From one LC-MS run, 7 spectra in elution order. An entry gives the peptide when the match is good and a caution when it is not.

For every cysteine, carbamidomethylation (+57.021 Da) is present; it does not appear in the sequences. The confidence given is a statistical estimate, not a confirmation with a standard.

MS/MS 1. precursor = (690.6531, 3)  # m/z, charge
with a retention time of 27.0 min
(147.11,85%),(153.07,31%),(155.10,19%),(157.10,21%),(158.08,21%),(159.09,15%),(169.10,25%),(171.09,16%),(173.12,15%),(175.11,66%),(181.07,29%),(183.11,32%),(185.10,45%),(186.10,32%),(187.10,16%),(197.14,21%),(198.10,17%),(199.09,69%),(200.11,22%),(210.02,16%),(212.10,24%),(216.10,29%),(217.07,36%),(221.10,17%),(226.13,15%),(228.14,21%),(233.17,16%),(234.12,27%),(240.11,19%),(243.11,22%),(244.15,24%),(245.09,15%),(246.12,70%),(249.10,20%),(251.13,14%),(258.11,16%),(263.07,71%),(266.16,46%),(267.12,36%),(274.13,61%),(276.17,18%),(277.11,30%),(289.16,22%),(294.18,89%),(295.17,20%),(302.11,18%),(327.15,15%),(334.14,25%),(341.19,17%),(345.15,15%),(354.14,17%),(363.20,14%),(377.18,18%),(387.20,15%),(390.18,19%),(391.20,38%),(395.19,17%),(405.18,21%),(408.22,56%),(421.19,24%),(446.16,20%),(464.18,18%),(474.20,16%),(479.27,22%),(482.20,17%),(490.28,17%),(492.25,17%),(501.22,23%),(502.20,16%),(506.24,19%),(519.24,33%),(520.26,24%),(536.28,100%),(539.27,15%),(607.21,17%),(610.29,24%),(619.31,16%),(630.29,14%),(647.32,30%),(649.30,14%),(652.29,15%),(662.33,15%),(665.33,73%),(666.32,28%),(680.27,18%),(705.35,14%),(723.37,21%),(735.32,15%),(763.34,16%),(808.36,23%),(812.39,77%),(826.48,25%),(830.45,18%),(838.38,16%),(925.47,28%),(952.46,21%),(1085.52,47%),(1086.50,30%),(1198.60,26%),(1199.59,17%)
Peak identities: {"147.11": "y1", "243.11": "int GAN", "258.11": "int EGA", "263.07": "b2", "294.18": "y2", "334.14": "int FEG", "391.20": "y3-NH3", "405.18": "int FEGA", "408.22": "y3", "479.27": "y4", "482.20": "int SQEH", "536.28": "y5", "607.21": "b5", "647.32": "y6-H2O", "665.33": "y6", "680.27": "b6-CH4SO", "723.37": "y12-H2O²⁺", "808.36": "b7-CH4SO", "812.39": "y7", "925.47": "y8", "1085.52": "y9", "1198.60": "y10"}
Call: M(+15.99)DSQEHKICLFEGANFK
Certainty: 99%

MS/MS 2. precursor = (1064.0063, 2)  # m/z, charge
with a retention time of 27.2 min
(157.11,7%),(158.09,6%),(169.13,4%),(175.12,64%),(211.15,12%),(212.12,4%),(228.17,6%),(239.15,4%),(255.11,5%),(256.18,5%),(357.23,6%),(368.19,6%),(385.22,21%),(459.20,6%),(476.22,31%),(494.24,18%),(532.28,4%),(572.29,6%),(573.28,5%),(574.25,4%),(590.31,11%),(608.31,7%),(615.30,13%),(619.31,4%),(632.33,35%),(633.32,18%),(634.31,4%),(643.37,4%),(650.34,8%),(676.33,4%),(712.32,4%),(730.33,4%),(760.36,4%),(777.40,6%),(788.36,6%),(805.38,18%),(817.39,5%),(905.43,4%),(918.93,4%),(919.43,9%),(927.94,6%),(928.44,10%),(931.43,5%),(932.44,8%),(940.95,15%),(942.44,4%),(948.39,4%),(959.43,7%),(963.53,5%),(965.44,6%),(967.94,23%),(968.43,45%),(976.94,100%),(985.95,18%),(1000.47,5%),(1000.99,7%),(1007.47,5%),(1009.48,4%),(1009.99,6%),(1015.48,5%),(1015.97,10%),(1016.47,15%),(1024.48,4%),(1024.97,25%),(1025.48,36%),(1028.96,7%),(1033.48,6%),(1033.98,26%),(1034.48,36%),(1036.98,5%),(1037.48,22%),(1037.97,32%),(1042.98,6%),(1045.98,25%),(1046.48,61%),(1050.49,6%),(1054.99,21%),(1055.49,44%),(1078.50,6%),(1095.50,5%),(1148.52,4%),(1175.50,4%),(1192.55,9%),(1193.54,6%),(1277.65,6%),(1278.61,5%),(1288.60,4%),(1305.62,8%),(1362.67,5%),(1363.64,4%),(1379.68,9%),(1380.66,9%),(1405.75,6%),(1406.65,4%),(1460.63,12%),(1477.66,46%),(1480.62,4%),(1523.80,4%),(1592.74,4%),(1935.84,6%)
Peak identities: {"157.11": "y1-H2O", "158.09": "y1-NH3", "175.12": "y1", "239.15": "b2-NH3", "256.18": "b2", "368.19": "b3-NH3", "385.22": "b3", "476.22": "y4-H2O", "494.24": "y4", "532.28": "b4", "573.28": "y10-NH3²⁺", "632.33": "y5-H2O", "633.32": "y5-NH3", "650.34": "y5", "676.33": "b6", "730.33": "b13-H2O²⁺", "788.36": "b7-NH3", "805.38": "b7", "817.39": "b14²⁺", "919.43": "b16²⁺", "948.39": "b8-NH3", "967.94": "b17-H2O²⁺", "968.43": "b17-NH3²⁺", "976.94": "b17²⁺", "985.95": "y17²⁺", "1050.49": "a9", "1054.99": "prec-H2O²⁺", "1055.49": "prec-NH3²⁺", "1078.50": "b9", "1175.50": "b10-NH3", "1192.55": "b10", "1288.60": "b11-NH3", "1305.62": "b11", "1362.67": "b12", "1460.63": "b13-NH3", "1477.66": "b13", "1935.84": "b17-NH3"}
Call: RVEFSGECLNLGDRGFDR
Certainty: 99%

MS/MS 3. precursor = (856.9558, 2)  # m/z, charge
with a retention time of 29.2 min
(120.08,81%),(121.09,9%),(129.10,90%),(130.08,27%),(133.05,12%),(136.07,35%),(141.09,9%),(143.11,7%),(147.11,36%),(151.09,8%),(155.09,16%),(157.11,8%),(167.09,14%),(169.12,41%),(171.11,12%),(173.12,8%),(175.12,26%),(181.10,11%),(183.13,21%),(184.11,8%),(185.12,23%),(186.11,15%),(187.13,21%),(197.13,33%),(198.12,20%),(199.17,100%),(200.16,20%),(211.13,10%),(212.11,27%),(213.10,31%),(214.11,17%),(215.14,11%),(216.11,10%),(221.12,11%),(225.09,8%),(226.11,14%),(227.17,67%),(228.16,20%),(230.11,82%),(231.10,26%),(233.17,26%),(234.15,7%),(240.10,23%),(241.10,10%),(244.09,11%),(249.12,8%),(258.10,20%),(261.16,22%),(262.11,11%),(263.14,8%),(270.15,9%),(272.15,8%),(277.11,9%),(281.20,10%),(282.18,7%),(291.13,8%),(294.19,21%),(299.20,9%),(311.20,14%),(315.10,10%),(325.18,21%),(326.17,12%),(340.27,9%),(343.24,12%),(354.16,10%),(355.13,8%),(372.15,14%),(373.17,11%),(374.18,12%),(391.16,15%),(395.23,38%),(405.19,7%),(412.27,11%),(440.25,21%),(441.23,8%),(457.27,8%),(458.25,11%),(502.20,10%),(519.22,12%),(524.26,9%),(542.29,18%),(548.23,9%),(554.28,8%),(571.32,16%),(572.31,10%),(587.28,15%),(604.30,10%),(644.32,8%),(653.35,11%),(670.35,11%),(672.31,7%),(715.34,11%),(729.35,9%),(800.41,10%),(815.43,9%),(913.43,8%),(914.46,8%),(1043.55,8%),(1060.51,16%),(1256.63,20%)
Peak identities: {"120.08": "imm. F", "130.08": "y1-NH3", "343.24": "b3", "395.23": "y3", "440.25": "b4-NH3", "542.29": "y4", "670.35": "y5", "913.43": "y7", "1043.55": "b9", "1060.51": "y8", "1256.63": "y10"}
Call: KTLNPVFNEQFTFK
Certainty: 90%

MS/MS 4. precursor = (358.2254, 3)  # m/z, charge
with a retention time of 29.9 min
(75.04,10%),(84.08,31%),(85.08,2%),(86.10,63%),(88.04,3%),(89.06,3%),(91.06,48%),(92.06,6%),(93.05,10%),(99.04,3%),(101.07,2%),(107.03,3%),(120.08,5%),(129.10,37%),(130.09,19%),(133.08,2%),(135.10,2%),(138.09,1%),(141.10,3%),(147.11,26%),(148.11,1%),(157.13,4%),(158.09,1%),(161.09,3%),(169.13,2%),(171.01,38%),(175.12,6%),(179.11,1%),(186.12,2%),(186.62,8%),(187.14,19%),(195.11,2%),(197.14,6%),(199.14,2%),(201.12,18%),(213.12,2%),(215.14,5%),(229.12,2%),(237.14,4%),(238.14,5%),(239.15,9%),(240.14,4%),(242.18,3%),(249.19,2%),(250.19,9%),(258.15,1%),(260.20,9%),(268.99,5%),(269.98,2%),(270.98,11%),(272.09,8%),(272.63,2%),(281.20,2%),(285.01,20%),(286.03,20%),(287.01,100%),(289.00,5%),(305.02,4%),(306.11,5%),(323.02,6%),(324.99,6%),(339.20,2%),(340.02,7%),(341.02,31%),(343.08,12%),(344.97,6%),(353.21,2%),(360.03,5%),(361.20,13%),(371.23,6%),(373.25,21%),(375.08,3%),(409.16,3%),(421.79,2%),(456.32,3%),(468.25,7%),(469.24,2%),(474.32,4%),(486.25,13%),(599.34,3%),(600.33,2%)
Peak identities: {"86.10": "imm. L/I", "88.04": "a1", "129.10": "y1-H2O", "130.09": "y1-NH3", "147.11": "y1", "179.11": "b3²⁺", "201.12": "a2", "229.12": "b2", "242.18": "y2-H2O", "260.20": "y2", "339.20": "b3-H2O", "353.21": "int LKE-H2O", "371.23": "int LKE", "456.32": "y4-H2O", "468.25": "b4-H2O", "474.32": "y4", "486.25": "b4", "599.34": "b5"}
Call: DLKEILTLK
Certainty: 98%

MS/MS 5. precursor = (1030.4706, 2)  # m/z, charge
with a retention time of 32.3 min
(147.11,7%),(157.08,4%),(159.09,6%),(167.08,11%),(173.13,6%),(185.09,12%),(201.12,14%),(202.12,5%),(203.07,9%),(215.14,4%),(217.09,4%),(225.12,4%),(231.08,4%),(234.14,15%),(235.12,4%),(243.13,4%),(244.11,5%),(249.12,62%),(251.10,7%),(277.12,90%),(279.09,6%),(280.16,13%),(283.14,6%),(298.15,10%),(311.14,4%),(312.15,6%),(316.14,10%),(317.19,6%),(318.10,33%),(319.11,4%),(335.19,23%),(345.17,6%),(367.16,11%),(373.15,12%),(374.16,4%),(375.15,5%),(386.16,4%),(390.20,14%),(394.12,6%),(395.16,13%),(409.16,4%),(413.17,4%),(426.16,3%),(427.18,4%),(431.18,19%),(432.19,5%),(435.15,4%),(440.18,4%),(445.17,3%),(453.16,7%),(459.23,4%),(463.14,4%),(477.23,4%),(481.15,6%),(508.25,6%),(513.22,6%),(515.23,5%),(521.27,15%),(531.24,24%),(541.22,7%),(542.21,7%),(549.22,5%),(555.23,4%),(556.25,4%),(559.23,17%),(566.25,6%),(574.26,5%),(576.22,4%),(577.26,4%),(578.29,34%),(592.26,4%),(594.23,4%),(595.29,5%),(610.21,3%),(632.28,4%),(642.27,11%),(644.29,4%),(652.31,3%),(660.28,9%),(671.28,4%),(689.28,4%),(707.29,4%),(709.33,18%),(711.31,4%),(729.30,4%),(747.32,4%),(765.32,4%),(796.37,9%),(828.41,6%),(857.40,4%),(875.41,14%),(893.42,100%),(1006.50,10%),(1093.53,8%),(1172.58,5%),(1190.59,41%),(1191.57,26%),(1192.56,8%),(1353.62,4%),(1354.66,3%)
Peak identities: {"147.11": "y1", "159.09": "imm. W", "173.13": "int LS-CO", "201.12": "int LS", "215.14": "int EL-CO", "225.12": "int EL-H2O", "234.14": "y2", "243.13": "int EL", "244.11": "int GW", "249.12": "a2", "277.12": "b2", "335.19": "y3", "373.15": "int PSMG", "375.15": "int MGW", "390.20": "b3", "394.12": "int DDY", "431.18": "int LSDD", "432.19": "int GWTS", "459.23": "b4-H2O", "477.23": "b4", "521.27": "y4", "559.23": "int PSMGW", "578.29": "y5", "592.26": "b5", "660.28": "int PSMGWT", "689.28": "b6-H2O", "707.29": "b6", "709.33": "y6", "796.37": "y7", "875.41": "y8-H2O", "893.42": "y8", "1006.50": "y9", "1093.53": "y10", "1172.58": "y11-H2O", "1190.59": "y11"}
Call: FELSDDYPSLPSMGWTSK
Certainty: 99%

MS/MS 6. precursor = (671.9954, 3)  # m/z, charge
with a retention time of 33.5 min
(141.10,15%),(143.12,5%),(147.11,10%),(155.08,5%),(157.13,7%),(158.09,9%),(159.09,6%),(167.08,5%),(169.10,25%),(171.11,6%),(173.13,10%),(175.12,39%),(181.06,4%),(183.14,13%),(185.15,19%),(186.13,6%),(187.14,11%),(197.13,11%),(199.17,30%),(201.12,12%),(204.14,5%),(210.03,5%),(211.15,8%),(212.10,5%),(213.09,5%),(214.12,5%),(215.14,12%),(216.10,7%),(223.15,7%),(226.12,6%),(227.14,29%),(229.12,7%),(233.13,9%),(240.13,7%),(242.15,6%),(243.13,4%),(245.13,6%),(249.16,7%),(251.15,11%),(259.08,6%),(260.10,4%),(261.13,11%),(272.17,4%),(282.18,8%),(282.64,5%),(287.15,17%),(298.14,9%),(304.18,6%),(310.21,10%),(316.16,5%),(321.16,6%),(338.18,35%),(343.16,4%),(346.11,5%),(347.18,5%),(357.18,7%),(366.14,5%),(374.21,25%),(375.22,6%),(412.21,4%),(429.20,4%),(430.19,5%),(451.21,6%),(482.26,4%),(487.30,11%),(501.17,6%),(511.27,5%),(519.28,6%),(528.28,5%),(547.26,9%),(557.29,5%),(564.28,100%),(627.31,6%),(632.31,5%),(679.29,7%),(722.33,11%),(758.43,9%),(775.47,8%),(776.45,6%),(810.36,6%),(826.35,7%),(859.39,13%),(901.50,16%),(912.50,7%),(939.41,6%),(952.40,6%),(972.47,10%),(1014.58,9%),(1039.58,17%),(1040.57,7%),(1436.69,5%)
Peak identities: {"158.09": "y1-NH3", "175.12": "y1", "282.64": "y4²⁺", "310.21": "b3-CH4SO", "321.16": "y2-NH3", "338.18": "y2", "374.21": "b3", "487.30": "b4", "547.26": "y4-NH3", "564.28": "y4", "679.29": "y5", "826.35": "y6"}
Call: LLM(+15.99)LIEMSLQM(+15.99)DPEYR
Certainty: 80%
Lower-ranked matches: LLM(+15.99)LIEM(+15.99)SLQMDPEYR (prob. 10%)
Positional isomers that this scan does not fully resolve.

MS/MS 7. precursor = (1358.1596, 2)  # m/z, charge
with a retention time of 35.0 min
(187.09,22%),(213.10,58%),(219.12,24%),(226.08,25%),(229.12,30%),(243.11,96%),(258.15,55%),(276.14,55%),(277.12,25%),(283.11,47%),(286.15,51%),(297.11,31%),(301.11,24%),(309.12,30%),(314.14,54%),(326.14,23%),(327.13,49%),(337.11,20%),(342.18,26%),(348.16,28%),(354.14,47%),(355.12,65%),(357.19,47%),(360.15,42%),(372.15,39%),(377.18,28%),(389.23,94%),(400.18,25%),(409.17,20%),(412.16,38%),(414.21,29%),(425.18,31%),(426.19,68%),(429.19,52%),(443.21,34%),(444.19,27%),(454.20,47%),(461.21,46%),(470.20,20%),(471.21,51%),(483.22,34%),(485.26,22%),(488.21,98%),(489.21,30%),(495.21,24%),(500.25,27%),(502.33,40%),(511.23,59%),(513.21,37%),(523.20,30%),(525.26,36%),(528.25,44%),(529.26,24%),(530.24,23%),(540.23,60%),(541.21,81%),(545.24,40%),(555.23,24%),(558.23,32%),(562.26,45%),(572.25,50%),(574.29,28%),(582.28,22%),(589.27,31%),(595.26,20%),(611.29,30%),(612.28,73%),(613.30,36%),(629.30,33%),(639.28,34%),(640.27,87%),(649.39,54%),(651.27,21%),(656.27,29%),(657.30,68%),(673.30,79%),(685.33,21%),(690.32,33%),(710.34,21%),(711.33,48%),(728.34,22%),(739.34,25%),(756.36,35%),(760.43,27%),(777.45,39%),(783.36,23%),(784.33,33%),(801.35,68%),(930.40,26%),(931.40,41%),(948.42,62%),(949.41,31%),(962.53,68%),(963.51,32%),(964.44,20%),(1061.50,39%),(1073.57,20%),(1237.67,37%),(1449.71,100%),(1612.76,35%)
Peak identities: {"229.12": "b2", "243.11": "int NGA", "301.11": "int ENG", "314.14": "int QGQ", "348.16": "int AFE", "357.19": "int AWV", "360.15": "int PDF", "372.15": "int ENGA", "389.23": "y3", "400.18": "b4", "414.21": "int GAWV", "429.19": "int NGAW", "454.20": "b5-NH3", "461.21": "int FQGQ", "471.21": "b5", "488.21": "int PDFQ", "502.33": "y4", "629.30": "a6", "639.28": "b6-H2O", "640.27": "b6-NH3", "649.39": "y5", "657.30": "b6", "673.30": "int PDFQGQ", "739.34": "b7-NH3", "756.36": "b7", "760.43": "y6-NH3", "777.45": "y6", "962.53": "y8", "1073.57": "y9-NH3", "1237.67": "y10", "1449.71": "y12"}
Call: VENGAWVAFEYPDFQGQQFILEK
Certainty: 99%

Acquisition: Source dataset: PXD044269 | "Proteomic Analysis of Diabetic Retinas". The analysed material came from Mus musculus. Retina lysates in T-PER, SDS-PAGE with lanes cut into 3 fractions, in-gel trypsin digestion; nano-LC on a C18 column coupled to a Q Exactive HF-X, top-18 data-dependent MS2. Sample conditions: strain: C57BL/6J; material: retina; extract: global proteome (no glycan enrichment). The peptides come from proteins digested with trypsin.